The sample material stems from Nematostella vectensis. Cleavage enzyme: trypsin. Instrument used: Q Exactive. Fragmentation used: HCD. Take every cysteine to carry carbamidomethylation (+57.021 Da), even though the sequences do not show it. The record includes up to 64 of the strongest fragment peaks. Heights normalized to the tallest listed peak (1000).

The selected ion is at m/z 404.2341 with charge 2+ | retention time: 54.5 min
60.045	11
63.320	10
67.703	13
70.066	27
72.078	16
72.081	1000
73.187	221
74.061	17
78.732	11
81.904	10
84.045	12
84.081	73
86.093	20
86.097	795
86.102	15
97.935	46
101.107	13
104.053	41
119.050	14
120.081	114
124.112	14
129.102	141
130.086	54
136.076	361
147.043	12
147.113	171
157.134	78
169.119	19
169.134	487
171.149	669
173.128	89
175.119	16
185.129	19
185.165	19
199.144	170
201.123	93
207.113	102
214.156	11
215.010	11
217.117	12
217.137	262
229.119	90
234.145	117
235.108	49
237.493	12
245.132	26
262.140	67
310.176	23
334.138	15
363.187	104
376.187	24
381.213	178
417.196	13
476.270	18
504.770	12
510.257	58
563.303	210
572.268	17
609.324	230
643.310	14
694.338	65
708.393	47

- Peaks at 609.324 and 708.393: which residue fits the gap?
  That is a gap of 99.069, so it matches valine (V) (residue mass 99.068).

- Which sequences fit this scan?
  VVVEFSK
Certainty: 0.99

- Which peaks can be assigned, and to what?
  147.113 y1, 234.145 y2, 381.213 y3, 510.257 y4, 609.324 y5, 708.393 y6, 199.144 b2, 129.102 y1-H2O, 130.086 y1-NH3, 217.117 y2-NH3, 171.149 a2, 201.123 int(VE-CO), 207.113 int(FS-CO), 229.119 int(VE), 235.108 int(FS), 376.187 int(VEF), 60.045 Imm-S, 72.081 Imm-V, 84.045 Imm-E-H2O, 84.081 Imm-K-NH3, 101.107 Imm-K, 120.081 Imm-F